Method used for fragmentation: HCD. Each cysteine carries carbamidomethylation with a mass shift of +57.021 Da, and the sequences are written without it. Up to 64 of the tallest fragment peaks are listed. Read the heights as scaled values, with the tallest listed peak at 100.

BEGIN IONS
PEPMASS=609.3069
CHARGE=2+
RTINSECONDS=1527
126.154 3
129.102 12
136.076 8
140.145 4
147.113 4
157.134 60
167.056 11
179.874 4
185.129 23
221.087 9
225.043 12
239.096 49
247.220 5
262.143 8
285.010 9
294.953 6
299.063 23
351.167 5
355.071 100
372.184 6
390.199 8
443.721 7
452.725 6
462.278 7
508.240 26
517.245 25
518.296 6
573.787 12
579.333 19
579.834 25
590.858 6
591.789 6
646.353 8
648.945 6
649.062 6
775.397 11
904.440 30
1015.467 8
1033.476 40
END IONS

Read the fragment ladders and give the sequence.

Precursor m/z 609.3069, charge 2+, neutral mass 1216.599 Da.

y-ion series, C-terminus onward, starting at 19.018 (water plus a proton):
y1 147.113: +128.095 = K
y2 262.143: +115.030 = D
y3 390.199: +128.056 = Q
y4 518.296: +128.097 = K
y5 646.353: +128.057 = Q
y6 775.397: +129.044 = E
y7 904.440: +129.043 = E
y8 1033.476: +129.036 = E
From the last y ion to the whole peptide (MH+): 184.13 = possibly A + L/I

So far the sequence reads (184.13 Da)EEEQKQDK, with masses in place of the unread parts.

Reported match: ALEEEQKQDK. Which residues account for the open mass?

- AL: calculated 184.121, observed 184.13
Calculated mass 1216.594 Da; observed 1216.599 Da.

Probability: 99%
Peak identities:
mz,ion
147.113,y1
262.143,y2
390.199,y3
518.296,y4
646.353,y5
775.397,y6
904.440,y7
452.725,y7^2
1033.476,y8
517.245,y8^2
573.787,y9^2
185.129,b2
129.102,y1-H2O
443.721,y7-H2O^2
1015.467,y8-H2O
508.240,y8-H2O^2
157.134,a2